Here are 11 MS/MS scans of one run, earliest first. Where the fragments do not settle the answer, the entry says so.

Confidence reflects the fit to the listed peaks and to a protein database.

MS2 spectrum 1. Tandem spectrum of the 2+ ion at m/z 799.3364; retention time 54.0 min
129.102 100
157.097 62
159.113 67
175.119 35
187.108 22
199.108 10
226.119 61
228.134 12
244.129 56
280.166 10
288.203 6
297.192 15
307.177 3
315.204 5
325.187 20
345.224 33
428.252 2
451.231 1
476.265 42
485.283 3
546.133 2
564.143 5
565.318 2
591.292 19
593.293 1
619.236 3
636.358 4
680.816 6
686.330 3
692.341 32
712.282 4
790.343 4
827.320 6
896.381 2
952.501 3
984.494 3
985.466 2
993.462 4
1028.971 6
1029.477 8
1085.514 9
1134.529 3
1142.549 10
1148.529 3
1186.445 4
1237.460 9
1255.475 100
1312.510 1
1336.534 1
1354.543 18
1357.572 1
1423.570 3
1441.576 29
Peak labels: 175.119 (y1) | 288.203 (y2) | 345.224 (y3) | 1255.475 (y11) | 1354.543 (y12) | 1441.576 (y13) | 157.097 (b2) | 244.129 (b3) | 1237.460 (y11-18) | 619.236 (y11-18^2+) | 1336.534 (y12-18) | 712.282 (y13-18^2+) | 226.119 (b3-18) | 325.187 (b4-18) | 129.102 (a2) | 159.113 (int. VS-28) | 187.108 (int. VS)
Sequence: GVSVCETECTD(-h2o)M(ox)GLR (prob. 10%); alternatively GVSVCE(-h2o)TECTDM(ox)GLR (prob. 10%); alternatively GVSVCETE(-h2o)CTDM(ox)GLR (prob. 10%); alternatively GVSVCETECT(-h2o)DM(ox)GLR (prob. 5%)

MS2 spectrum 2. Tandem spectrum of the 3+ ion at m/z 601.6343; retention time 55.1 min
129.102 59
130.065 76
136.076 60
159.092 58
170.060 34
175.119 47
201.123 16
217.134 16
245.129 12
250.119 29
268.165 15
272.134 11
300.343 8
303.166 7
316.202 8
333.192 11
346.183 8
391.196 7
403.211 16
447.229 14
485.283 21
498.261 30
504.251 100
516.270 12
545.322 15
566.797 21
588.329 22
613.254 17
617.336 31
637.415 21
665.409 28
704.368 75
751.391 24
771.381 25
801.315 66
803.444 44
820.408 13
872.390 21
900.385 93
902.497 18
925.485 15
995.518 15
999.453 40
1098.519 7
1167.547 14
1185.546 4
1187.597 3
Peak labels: 175.119 (y1) | 346.183 (y3) | 447.229 (y4) | 504.251 (y5) | 617.336 (y6) | 704.368 (y7) | 803.444 (y8) | 902.497 (y9) | 272.134 (b2) | 613.254 (b5) | 801.315 (b7) | 900.385 (b8) | 999.453 (b9) | 1098.519 (b10) | 1185.546 (b11) | 1167.547 (b11-18) | 872.390 (a8) | 201.123 (int. SL)
Sequence: RDPEDMGVVVSLGTGNR as its M+1 isotope (prob. 99%)

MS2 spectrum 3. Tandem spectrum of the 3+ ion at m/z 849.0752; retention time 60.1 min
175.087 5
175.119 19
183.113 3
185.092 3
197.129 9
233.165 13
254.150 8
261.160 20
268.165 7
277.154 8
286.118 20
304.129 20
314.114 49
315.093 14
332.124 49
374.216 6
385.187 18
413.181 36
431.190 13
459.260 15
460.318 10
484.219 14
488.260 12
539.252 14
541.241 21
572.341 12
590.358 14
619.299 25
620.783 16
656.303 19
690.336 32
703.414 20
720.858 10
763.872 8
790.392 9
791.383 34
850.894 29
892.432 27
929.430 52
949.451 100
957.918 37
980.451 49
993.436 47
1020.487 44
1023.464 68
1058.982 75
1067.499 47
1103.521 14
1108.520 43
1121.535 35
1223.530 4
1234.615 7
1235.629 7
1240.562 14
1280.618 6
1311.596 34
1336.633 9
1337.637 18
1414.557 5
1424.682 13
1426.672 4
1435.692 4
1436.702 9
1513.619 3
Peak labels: no ion series assigned
Sequence: none found

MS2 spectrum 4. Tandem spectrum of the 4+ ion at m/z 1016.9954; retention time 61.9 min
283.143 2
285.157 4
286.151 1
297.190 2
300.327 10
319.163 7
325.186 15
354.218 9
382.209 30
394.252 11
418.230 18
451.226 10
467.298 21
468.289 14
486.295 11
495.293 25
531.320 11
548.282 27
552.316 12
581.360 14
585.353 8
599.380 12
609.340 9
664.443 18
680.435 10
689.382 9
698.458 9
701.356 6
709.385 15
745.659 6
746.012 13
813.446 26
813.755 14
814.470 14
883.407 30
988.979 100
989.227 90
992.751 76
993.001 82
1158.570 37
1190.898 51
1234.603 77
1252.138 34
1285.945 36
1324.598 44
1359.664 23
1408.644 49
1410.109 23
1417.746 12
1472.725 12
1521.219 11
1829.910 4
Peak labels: 1234.603 (y13) | 746.012 (y21^3+) | 1324.598 (y25^2+) | 883.407 (y25^3+) | 1408.644 (y27^2+) | 1521.219 (y29^2+) | 1190.898 (y35^3+) | 325.186 (b3) | 382.209 (b4) | 495.293 (b5) | 552.316 (b6) | 609.340 (b7) | 1417.746 (b15) | 709.385 (b15^2+) | 1829.910 (b19) | 1359.664 (y27-98^2+) | 1472.725 (b29-98^2+) | 297.190 (a3) | 467.298 (a5) | 285.157 (int. NGL)
Sequence: LPNGLGGPNGFPKPAPEEGPPELNRQS(ph)PNSSSAATSVASR (prob. 45%); alternatively LPNGLGGPNGFPKPAPEEGPPELNRQSPNSSSAATS(ph)VASR (prob. 15%); alternatively LPNGLGGPNGFPKPAPEEGPPELNRQSPNSSSAATSVAS(ph)R (prob. 5%)

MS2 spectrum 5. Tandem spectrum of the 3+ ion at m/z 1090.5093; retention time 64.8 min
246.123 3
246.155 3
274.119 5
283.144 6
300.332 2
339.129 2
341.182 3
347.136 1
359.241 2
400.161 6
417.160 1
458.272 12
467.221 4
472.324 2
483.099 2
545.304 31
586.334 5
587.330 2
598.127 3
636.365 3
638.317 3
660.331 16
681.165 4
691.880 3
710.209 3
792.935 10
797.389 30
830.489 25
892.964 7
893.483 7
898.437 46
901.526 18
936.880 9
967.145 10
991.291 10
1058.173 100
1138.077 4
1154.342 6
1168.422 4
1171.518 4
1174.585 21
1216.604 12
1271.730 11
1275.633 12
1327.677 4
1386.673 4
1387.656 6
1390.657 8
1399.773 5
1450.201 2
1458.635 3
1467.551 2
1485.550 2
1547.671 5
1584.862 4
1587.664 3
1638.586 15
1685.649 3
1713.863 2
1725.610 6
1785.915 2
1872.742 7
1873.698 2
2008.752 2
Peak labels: 246.155 (y2) | 359.241 (y3) | 472.324 (y4) | 830.489 (y7) | 901.526 (y8) | 1271.730 (y12) | 636.365 (y12^2+) | 1399.773 (y13) | 1584.862 (y15) | 792.935 (y15^2+) | 1216.604 (y24^2+) | 274.119 (b2) | 1168.422 (b11) | 1685.649 (b16) | 691.880 (y13-17^2+) | 400.161 (b4-98) | 1467.551 (b14-18) | 1458.635 (b15-98) | 1587.664 (b16-98) | 1171.518 (b24-98^2+) | 246.123 (a2) | 341.182 (int. PDK)
Sequence: SWGS(ph)PDKGTGDMSVAEGQQGQGKAPNFLLAR (prob. 95%)

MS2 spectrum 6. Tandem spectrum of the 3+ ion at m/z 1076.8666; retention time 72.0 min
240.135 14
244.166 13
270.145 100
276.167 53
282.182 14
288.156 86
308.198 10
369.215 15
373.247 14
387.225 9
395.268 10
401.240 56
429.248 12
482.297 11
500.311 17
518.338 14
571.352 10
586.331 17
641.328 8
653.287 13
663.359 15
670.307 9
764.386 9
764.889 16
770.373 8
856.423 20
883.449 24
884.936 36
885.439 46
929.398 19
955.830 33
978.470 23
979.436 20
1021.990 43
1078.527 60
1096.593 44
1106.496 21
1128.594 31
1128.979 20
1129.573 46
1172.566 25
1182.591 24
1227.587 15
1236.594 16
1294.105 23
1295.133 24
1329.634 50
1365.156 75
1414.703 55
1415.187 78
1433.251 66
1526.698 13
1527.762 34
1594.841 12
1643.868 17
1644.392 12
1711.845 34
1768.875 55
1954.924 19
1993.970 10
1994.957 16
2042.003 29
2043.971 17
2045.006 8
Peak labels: 244.166 (y2) | 663.359 (y6) | 883.449 (y8) | 1182.591 (y11) | 1527.762 (y14) | 764.386 (y14^2+) | 1711.845 (y16) | 856.423 (y16^2+) | 1768.875 (y17) | 884.936 (y17^2+) | 1954.924 (y18) | 2042.003 (y19) | 1236.594 (y23^2+) | 1294.105 (y24^2+) | 1365.156 (y26^2+) | 1414.703 (y27^2+) | 288.156 (b3) | 401.240 (b4) | 500.311 (b5) | 571.352 (b6) | 1227.587 (y23-18^2+) | 270.145 (b3-18) | 482.297 (b5-18) | 373.247 (a4) | 764.889 (y14^2+ 13C) | 885.439 (y17^2+ 13C)
Sequence: SSIIVAADESTISWGPSPTFGELGYGD(-h2o)HKPK (prob. 80%)

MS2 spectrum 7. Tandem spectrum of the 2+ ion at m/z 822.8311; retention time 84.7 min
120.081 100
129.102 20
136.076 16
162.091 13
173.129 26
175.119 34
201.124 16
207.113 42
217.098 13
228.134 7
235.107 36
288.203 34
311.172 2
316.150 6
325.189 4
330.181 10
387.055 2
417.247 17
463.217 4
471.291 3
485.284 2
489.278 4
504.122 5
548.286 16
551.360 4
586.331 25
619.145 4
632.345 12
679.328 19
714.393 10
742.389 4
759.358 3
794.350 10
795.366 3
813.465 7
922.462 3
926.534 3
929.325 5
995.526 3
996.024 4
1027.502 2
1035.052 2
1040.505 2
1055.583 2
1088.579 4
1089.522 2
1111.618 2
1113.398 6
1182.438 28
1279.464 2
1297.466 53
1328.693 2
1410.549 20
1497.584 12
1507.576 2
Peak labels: 175.119 (y1) | 288.203 (y2) | 417.247 (y3) | 548.286 (y4) | 679.328 (y5) | 794.350 (y6) | 1182.438 (y10) | 1297.466 (y11) | 1410.549 (y12) | 1497.584 (y13) | 235.107 (b2) | 463.217 (b4) | 1279.464 (y11-18) | 217.098 (b2-18) | 330.181 (b3-18) | 207.113 (a2) | 173.129 (int. SL-28) | 201.124 (int. SL) | 316.150 (int. SLD) | 120.081 (immonium F)
Sequence: FSLDCP(ox)S(-h2o)CDMMELR (prob. 80%)

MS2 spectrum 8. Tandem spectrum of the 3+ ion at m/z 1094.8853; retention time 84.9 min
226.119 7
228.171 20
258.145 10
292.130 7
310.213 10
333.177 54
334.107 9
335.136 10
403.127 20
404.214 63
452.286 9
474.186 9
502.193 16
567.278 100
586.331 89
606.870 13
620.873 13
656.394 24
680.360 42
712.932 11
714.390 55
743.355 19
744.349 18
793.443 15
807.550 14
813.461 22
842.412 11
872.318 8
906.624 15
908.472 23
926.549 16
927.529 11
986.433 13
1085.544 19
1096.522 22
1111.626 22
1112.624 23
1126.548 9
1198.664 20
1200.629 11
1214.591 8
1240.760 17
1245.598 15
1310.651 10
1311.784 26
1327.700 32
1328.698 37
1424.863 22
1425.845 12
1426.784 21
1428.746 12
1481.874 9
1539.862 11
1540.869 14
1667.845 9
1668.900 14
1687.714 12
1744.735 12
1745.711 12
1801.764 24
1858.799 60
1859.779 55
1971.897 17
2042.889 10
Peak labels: 333.177 (y3) | 404.214 (y4) | 567.278 (y5) | 680.360 (y6) | 793.443 (y7) | 908.472 (y8) | 1687.714 (y15) | 1744.735 (y16) | 1801.764 (y17) | 1858.799 (y18) | 1971.897 (y19) | 986.433 (y19^2+) | 2042.889 (y20) | 228.171 (b2) | 807.550 (b8) | 906.624 (b9) | 1240.760 (b12) | 620.873 (b12^2+) | 1311.784 (b13) | 656.394 (b13^2+) | 1424.863 (b14) | 712.932 (b14^2+) | 1481.874 (b15) | 1245.598 (b25^2+) | 258.145 (y2-18) | 292.130 (int. GYA) | 310.213 (int. PVI) | 335.136 (int. NGY) | 452.286 (int. PVIAA)
Sequence: VKKPVIAAVNGYALGGGCE(-h2o)LAM(ox)MCDIIYAGEK (prob. 25%); alternatively VKKPVIAAVNGYALGGGCE(-h2o)LAMM(ox)CDIIYAGEK (prob. 10%)

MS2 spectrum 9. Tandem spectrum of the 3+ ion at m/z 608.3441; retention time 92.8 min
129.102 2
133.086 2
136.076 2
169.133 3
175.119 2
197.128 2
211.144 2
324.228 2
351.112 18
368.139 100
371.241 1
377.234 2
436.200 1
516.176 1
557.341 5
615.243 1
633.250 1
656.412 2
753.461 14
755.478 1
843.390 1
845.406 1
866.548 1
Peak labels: 175.119 (y1) | 371.241 (y3) | 557.341 (y5) | 656.412 (y6) | 753.461 (y7) | 377.234 (y7^2+) | 866.548 (y8) | 633.250 (b6) | 843.390 (b8) | 516.176 (b5-18) | 615.243 (b6-18)
Sequence: EESGMVPLIIPVSVPVR as its M+1 isotope (prob. 99%)

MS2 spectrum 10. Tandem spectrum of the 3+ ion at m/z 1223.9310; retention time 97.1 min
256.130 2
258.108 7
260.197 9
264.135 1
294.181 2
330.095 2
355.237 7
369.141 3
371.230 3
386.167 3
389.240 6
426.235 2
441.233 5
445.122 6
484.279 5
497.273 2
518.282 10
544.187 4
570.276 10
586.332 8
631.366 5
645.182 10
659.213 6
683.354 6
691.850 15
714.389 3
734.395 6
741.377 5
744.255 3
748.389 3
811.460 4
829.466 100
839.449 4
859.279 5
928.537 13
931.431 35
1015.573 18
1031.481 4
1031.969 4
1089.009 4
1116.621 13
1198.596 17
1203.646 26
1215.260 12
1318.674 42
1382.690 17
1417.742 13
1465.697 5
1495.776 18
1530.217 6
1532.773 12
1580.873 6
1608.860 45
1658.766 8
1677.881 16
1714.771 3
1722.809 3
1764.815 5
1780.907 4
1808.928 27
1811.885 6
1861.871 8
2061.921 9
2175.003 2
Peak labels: 260.197 (y2) | 389.240 (y3) | 518.282 (y4) | 631.366 (y5) | 829.466 (y7) | 928.537 (y8) | 1015.573 (y9) | 1116.621 (y10) | 1203.646 (y11) | 1318.674 (y12) | 1417.742 (y13) | 1811.885 (y17) | 2061.921 (y19) | 2175.003 (y20) | 355.237 (b3) | 484.279 (b4) | 741.377 (b6) | 1382.690 (b11) | 691.850 (b11^2+) | 1495.776 (b12) | 748.389 (b12^2+) | 1608.860 (b13) | 371.230 (y3-18) | 811.460 (y7-18) | 1580.873 (a13) | 258.108 (int. QE) | 386.167 (int. QEQ) | 441.233 (int. PTLE) | 570.276 (int. PTLEE)
Sequence: LLQEQEQELRDILCM(ox)PPCD(-h2o)VDSTSVPTLEELK (prob. 60%)

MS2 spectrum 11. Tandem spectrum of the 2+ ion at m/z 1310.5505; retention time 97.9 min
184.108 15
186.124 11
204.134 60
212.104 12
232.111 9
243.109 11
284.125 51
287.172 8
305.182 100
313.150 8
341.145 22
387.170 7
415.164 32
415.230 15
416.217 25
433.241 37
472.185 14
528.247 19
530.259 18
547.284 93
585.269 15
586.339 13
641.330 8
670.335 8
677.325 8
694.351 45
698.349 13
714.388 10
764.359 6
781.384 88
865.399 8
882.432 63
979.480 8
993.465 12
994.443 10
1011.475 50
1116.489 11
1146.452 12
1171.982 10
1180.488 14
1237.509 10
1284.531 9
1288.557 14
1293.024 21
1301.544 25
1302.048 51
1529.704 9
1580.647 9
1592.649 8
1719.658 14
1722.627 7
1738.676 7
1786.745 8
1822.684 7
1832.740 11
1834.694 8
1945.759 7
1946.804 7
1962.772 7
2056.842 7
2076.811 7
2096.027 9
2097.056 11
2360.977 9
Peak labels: 204.134 (y2) | 305.182 (y3) | 433.241 (y4) | 547.284 (y5) | 694.351 (y6) | 781.384 (y7) | 882.432 (y8) | 1011.475 (y9) | 1738.676 (b15) | 186.124 (y2-18) | 287.172 (y3-18) | 415.230 (y4-18) | 416.217 (y4-17) | 530.259 (y5-17) | 677.325 (y6-17) | 764.359 (y7-17) | 865.399 (y8-17) | 993.465 (y9-18) | 994.443 (y9-17) | 1237.509 (y22-18^2+) | 1822.684 (b16-17) | 232.111 (a2) | 1301.544 (precursor-18^2+) | 1302.048 (precursor-17^2+) | 212.104 (int. GPG) | 243.109 (int. NQ) | 284.125 (int. PGE) | 341.145 (int. GPGE)
Sequence: QMCFD(-h2o)WGPGEM(ox)LLCETSFNQTGK (prob. 15%); alternatively QMCFDWGPGE(-h2o)M(ox)LLCETSFNQTGK (prob. 15%)

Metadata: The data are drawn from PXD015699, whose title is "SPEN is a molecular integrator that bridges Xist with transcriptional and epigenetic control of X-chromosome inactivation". The sample was obtained from Mus musculus. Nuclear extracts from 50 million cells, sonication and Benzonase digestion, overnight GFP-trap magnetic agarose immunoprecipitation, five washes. Sample details: material: nuclear extract; extract: GFP-trap immunoprecipitate. Proteolysis: trypsin. Note that the data were acquired on Q Exactive HF-X with HCD fragmentation.